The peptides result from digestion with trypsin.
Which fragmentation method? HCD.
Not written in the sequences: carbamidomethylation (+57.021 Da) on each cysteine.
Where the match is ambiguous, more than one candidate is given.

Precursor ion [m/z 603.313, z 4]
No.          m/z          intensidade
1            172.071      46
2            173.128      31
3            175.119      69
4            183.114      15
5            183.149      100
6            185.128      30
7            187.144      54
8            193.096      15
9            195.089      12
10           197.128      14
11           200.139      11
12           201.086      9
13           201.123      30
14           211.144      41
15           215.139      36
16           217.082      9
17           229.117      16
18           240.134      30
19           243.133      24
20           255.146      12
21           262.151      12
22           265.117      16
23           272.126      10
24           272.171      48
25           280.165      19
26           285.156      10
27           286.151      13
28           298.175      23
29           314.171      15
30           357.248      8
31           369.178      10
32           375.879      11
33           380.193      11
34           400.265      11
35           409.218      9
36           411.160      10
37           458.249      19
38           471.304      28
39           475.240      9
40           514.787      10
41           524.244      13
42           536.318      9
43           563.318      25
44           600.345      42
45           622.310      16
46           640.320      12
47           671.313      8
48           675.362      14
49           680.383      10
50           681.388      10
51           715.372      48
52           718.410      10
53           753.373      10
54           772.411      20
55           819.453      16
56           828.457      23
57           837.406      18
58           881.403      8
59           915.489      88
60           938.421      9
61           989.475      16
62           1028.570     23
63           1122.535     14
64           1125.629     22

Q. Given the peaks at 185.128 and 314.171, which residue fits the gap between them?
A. For a gap of 129.043, the match is glutamate (E), with residue mass 129.043.

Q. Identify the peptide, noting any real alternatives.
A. AIELHGSELDGYPLSIDEAKPR
Match confidence: 0.99

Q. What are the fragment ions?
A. y1 = 175.119 | b2 = 185.128 | y2-NH3 = 255.146 | y2 = 272.171 | int PLS-H2O = 280.165 | int PLS = 298.175 | b3 = 314.171 | y10^3 = 375.879 | int ELH = 380.193 | y3 = 400.265 | int HGSE = 411.160 | y8^2 = 458.249 | y4 = 471.304 | y9^2 = 514.787 | y10^2 = 563.318 | y5 = 600.345 | y6 = 715.372 | y7 = 828.457 | b8 = 837.406 | y8 = 915.489 | y9 = 1028.570 | b11 = 1122.535 | y10 = 1125.629

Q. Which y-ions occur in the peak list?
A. y1, y2, y3, y4, y5, y6, y7, y8, y9 and y10.

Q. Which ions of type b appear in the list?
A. b2, b3, b8 and b11.